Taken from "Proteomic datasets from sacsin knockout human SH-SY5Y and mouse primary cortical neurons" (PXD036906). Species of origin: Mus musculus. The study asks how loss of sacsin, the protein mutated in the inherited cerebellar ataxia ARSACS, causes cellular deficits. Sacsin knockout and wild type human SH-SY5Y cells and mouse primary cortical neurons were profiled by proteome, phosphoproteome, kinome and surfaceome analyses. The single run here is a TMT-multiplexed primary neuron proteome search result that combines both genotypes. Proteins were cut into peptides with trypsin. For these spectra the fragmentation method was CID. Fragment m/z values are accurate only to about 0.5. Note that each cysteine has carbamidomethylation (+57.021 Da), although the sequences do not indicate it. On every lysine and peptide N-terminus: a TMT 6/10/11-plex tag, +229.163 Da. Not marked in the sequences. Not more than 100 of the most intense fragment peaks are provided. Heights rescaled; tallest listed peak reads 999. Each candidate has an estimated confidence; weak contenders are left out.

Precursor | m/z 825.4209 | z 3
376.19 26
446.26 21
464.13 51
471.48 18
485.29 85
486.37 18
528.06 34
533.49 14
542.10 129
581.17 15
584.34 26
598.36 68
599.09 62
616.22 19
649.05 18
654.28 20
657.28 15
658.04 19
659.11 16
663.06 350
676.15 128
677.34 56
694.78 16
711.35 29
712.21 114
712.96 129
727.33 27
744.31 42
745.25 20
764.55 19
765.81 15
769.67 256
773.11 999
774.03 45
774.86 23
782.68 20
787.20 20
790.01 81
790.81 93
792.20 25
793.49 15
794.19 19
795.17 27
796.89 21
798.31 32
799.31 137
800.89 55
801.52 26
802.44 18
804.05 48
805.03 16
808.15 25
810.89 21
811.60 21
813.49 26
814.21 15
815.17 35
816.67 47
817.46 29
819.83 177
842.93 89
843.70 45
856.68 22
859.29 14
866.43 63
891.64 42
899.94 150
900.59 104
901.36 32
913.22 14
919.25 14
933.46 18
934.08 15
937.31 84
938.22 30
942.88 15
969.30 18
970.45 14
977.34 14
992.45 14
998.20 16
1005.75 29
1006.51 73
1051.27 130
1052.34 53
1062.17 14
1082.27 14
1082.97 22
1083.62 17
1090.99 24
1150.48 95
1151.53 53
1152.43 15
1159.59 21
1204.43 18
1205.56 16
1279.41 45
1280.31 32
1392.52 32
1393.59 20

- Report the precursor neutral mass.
  Subtract 1.00728 from the m/z and multiply the result by 3: 2473.241 Da.

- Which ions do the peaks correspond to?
  y3 +CER	464.13
y5 +PD	676.15
y6 +N	790.01
y7 +F	937.31
y8 +N	1051.27
y10 +EV	1279.41
y11 +L	1392.52
b2 +RV	485.29
b7 2+	542.10
b9 2+ +LE	663.06
b10 2+ +V	712.21
b11 2+ +N	769.67
b12 2+ +F	842.93
b13 2+ +N	899.94
y6-NH3	773.11
b4-NH3	727.33
y9 or b17 2+	1150.48
b2 isotope	486.37
y5 isotope	677.34
y6-NH3 isotope	774.03
y7 isotope	938.22
y8 isotope	1052.34
y10 isotope	1280.31
y11 isotope	1393.59

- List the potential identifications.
  RVMQPQILEVNFNPDCER
Posterior probability: 99%

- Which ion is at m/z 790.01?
  m/z 790.01: y6, the last 6 residues (NPDCER), charge 1+.

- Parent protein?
  Tubulin--tyrosine ligase-like protein 12 (Ttll12, Q3UDE2), residues 592 to 609.